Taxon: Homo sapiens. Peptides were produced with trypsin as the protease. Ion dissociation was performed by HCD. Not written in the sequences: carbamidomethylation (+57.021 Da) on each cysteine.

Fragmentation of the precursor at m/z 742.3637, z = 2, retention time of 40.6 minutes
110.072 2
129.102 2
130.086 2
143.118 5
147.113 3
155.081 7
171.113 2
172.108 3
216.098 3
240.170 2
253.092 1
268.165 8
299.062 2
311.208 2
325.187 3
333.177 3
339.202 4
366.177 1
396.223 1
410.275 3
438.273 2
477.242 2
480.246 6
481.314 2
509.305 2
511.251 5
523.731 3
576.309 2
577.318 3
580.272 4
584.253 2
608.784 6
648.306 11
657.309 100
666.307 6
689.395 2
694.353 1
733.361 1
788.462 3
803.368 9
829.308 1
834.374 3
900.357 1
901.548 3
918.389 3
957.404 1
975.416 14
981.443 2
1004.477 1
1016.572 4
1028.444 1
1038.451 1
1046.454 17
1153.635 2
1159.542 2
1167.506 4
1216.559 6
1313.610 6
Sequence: GLPGLAGDHGEFGEK
Estimated confidence: 0.99
Next best: none found
PTMs: none
Calculated monoisotopic mass: 1482.7103 Da
Share of listed intensity explained: 81%
Cleavages seen: 11 of 14
Fragment ions:
657.309,y13++
1046.454,y10
975.416,y9
803.368,y7
268.165,b3
155.081,int. PG
1313.610,y13
608.784,y12++
480.246,y4
666.307,y6
1216.559,y12
511.251,int. PGLAGD
143.118,a2
580.272,y11++
339.202,int. PGLA
410.275,a5
523.731,y10++
325.187,b4
333.177,y3
147.113,y1
918.389,y8
1159.542,y11
438.273,b5
240.170,a3
481.314,a6
110.072,H immonium
129.102,y1-H2O
130.086,y1-NH3
171.113,b2
509.305,b6
733.361,parent-H2O++
396.223,int. PGLAG
1028.444,y10-H2O
1004.477,b11
957.404,y9-H2O
253.092,int. DH